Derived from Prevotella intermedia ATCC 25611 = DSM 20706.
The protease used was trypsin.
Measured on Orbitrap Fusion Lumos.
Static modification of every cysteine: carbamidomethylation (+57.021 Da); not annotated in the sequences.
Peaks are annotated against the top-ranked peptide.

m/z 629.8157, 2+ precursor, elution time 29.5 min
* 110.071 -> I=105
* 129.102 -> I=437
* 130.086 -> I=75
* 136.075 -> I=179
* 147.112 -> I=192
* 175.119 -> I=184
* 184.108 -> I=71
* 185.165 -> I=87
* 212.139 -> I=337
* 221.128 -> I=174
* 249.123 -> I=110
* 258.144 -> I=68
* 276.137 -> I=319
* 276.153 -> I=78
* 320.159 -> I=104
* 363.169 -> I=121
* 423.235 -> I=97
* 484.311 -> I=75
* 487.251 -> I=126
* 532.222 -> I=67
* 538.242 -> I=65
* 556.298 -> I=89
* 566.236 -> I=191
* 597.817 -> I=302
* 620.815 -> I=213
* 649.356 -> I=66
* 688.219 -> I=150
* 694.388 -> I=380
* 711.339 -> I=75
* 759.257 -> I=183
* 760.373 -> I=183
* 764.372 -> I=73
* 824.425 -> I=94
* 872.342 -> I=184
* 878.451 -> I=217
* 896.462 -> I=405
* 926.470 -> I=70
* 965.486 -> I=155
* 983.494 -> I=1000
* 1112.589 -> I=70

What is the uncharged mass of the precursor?
1257.617 Da. Working: subtract the proton mass 1.00728 from the m/z, then multiply by 2.

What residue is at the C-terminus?
R = arginine.

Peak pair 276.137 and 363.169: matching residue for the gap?
The distance between the peaks is 87.032, which fits the residue mass of serine (S), 87.032.

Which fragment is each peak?
y1 +R: 175.119
y3 +TF: 423.235
y6 +GTL: 694.388
y7 +W[Oxidation]: 896.462
y8 +S: 983.494
y9^2 +K: 556.298
b2 +M[Oxidation]K: 276.137
b3 +S: 363.169
y7-H2O: 878.451
y8-H2O: 965.486
b2-CH4SO: 212.139
p-CH4SO^2: 597.817
p-H2O^2: 620.815
int(TF-CO): 221.128
int(TF): 249.123

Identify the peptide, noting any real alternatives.
M[Oxidation]KSW[Oxidation]GTLTFR [fairly high]

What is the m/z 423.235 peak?
At m/z 423.235 the ion is y3, which denotes the last 3 residues (TFR), charge 1+.

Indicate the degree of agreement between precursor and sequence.
Error -0.6 ppm vs. calculated m/z 629.8161.

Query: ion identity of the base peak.
m/z 983.494 = y8; the last 8 residues (SWGTLTFR), charge 1+.

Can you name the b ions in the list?
b2 and b3.